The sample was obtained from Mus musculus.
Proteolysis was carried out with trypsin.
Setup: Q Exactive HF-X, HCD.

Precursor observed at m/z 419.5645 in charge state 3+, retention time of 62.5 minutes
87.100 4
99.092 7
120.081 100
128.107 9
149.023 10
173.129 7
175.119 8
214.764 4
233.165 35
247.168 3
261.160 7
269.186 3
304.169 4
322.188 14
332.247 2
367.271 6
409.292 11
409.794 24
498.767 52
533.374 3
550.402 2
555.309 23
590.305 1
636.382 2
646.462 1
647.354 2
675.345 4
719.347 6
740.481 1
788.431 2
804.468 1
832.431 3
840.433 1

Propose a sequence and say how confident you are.
* FLFLEREFR [99%]

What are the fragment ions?
120.081 Imm-F; 175.119 y1; 233.165 a2; 261.160 b2; 304.169 y4^2; 322.188 y2; 498.767 y7^2; 555.309 y8^2; 590.305 y4-NH3; 719.347 y5-NH3; 832.431 y6-NH3

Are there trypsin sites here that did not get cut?
1, located after R6.